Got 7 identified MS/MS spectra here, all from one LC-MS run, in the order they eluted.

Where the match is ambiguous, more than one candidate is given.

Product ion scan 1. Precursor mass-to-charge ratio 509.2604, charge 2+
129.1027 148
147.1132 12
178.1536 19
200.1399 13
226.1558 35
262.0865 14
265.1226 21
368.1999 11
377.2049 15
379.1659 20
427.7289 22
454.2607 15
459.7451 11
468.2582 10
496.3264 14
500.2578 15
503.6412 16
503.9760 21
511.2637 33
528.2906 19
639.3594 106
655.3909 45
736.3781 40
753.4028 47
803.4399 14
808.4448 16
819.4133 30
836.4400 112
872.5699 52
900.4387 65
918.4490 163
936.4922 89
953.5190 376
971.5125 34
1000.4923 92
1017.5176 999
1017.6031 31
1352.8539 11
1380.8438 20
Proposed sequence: REGPAKNM(ox)V (confidence 0.90)
Monoisotopic mass: 1016.5073 Da
Precursor mass error: -1.0 ppm
Matched intensity: 53%
Source protein: Charged multivesicular body protein 5 (CHMP5, Q9NZZ3)
Residues: 53-61
Species: Homo sapiens
Fragment ions:
- y2, 265.12
- b7-18^2, 368.20
- b7^2, 377.20
- y3, 379.17
- p-18^2, 500.26
- b5, 511.26
- b6, 639.36
- b7-17, 736.38
- b7, 753.40
- b8-64, 836.44
- b8, 900.44
- p, 1017.52

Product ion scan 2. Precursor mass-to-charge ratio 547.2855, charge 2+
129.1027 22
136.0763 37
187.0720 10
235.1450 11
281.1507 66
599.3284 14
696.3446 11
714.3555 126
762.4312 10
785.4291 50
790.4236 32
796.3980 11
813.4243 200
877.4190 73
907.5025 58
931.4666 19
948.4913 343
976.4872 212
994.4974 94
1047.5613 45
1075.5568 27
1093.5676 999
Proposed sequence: GEQRKDVYV (confidence 0.99)
Monoisotopic mass: 1092.5564 Da
Precursor mass error: +0.1 ppm
Matched intensity: 87%
Source protein: Lamina-associated polypeptide 2, isoform alpha (TMPO, P42166)
Residues: 30-38
Species: Homo sapiens
Fragment ions:
- Imm-Y, 136.08
- b2, 187.07
- y2, 281.15
- b5, 599.33
- b6-18, 696.34
- b6, 714.36
- a7, 785.43
- b7-17, 796.40
- b7, 813.42
- y7, 907.50
- a8, 948.49
- b8, 976.49
- p, 1093.57

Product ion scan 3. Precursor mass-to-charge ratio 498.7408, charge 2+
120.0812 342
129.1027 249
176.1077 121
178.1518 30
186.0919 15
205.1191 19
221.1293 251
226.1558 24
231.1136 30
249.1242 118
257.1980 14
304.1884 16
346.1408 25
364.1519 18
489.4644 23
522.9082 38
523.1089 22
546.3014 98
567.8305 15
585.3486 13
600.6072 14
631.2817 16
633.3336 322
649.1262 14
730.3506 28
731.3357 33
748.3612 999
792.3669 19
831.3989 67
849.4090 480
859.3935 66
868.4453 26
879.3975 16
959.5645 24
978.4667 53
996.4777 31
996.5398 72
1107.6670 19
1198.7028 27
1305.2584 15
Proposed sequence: FTDSGRQSV (confidence 0.99)
Monoisotopic mass: 995.4672 Da
Precursor mass error: -0.2 ppm
Matched intensity: 76%
Source protein: Tubulin polyglutamylase complex subunit 1 (TPGS1, Q6ZTW0)
Residues: 17-25
Species: Homo sapiens
Fragment ions:
- Imm-F, 120.08
- y2, 205.12
- a2, 221.13
- b2-18, 231.11
- b2, 249.12
- b3-18, 346.14
- b3, 364.15
- y5, 546.30
- y6, 633.33
- y7-18, 730.35
- y7-17, 731.34
- y7, 748.36
- b7, 792.37
- y8-18, 831.40
- y8, 849.41
- b8, 879.40
- p, 996.48

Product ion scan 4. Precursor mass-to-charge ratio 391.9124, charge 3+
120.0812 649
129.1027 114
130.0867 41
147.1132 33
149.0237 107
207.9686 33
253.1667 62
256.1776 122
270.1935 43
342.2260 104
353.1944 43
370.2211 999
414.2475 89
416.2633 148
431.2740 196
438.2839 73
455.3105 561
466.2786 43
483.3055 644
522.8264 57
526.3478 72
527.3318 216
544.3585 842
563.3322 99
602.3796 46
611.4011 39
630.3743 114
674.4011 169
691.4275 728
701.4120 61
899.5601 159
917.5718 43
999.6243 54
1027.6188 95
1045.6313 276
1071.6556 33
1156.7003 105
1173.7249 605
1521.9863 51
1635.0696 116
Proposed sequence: RVNIFLRQK (confidence 0.99)
Monoisotopic mass: 1172.7142 Da
Precursor mass error: +1.0 ppm
Matched intensity: 84%
Fragment ions:
- Imm-F, 120.08
- y1-18, 129.10
- y1-17, 130.09
- y1, 147.11
- b2, 256.18
- internal LR, 270.19
- a3, 342.23
- b3-17, 353.19
- b3, 370.22
- y3-17, 414.25
- y3, 431.27
- a4, 455.31
- b4-17, 466.28
- b4, 483.31
- y4-18, 526.35
- y4-17, 527.33
- y4, 544.36
- a5, 602.38
- b5, 630.37
- y5-17, 674.40
- y5, 691.43
- b7, 899.56
- a8, 999.62
- b8, 1027.62
- p, 1173.72

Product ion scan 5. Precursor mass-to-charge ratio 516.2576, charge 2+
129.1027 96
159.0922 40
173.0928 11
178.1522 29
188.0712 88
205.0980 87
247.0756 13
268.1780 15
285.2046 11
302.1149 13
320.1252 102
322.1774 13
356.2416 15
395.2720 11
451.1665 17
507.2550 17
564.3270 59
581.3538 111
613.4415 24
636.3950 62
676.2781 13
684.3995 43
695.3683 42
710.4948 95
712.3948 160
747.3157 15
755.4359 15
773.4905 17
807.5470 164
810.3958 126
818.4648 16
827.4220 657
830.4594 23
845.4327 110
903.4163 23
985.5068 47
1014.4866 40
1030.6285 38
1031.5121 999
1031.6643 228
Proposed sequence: KRAPQMDW (confidence 0.99)
Monoisotopic mass: 1030.5018 Da
Precursor mass error: -1.2 ppm
Matched intensity: 70%
Fragment ions:
- Imm-W, 159.09
- y1, 205.10
- internal MD, 247.08
- b2-17, 268.18
- b2, 285.20
- y2-18, 302.11
- y2, 320.13
- b3, 356.24
- y3, 451.17
- p-18^2, 507.26
- b5-17, 564.33
- b5, 581.35
- y5, 676.28
- a6, 684.40
- b6-17, 695.37
- b6, 712.39
- y6, 747.32
- b7-17, 810.40
- b7, 827.42
- y7, 903.42
- p, 1031.51

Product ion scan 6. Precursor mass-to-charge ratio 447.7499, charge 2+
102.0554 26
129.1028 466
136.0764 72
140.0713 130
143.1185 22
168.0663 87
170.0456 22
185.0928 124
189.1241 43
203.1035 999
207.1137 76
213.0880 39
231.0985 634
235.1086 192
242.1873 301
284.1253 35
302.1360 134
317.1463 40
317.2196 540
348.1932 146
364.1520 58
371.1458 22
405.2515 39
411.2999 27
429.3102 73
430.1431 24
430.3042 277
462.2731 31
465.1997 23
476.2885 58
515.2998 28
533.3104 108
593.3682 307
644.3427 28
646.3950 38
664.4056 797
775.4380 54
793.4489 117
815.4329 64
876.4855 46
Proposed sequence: TEAYLKGL (confidence 0.99)
Monoisotopic mass: 893.4858 Da
Precursor mass error: -0.7 ppm
Matched intensity: 79%
Source protein: Desmoplakin (DSP, P15924)
Residues: 388-395
Species: Homo sapiens
Fragment ions:
- Imm-E, 102.06
- Imm-Y, 136.08
- y2, 189.12
- a2, 203.10
- internal AY-28, 207.11
- b2-18, 213.09
- b2, 231.10
- internal AY, 235.11
- internal LK, 242.19
- b3-18, 284.13
- b3, 302.14
- y3, 317.22
- internal AYL, 348.19
- internal EAY, 364.15
- internal YLK, 405.25
- y4, 430.30
- internal YLKG, 462.27
- b4, 465.20
- internal AYLK, 476.29
- y5, 593.37
- y6, 664.41
- y7-18, 775.44
- y7, 793.45

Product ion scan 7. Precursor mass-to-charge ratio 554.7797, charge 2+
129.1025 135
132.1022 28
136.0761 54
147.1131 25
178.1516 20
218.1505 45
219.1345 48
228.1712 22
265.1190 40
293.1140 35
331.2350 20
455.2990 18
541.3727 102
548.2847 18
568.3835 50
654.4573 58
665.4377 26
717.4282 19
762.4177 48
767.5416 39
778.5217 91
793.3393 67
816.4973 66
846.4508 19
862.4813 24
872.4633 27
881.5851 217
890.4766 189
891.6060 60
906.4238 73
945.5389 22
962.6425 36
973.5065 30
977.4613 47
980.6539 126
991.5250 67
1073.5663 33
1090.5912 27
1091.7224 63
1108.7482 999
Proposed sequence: KEYQEDLAL (confidence 0.90)
Monoisotopic mass: 1107.5448 Da
Precursor mass error: +0.0 ppm
Matched intensity: 9%
Source protein: RanBP-type and C3HC4-type zinc finger-containing protein 1 (RBCK1, Q9BYM8)
Residues: 412-420
Species: Homo sapiens
Fragment ions:
- y1, 132.10
- Imm-Y, 136.08
- b6, 793.34
- b7, 906.42
- b8, 977.46
Probably mixed in: YEVRLTQTV, 2+, precursor 554.80. Ions: y2 219.13, b2 293.11, b4 548.28, y6 717.43, b6 762.42, y7 816.50, b7 890.48, y8 945.54, b8 991.53

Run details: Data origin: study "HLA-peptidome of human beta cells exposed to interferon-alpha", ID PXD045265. Origin (species): Homo sapiens. Sample details: strain: ECN90 beta-cell line; material: pancreatic beta cells; treatment: interferon-alpha; fraction: even HPLC fractions pool. The peptides were not produced by a protease digestion step. Instrument for these spectra: Q Exactive HF.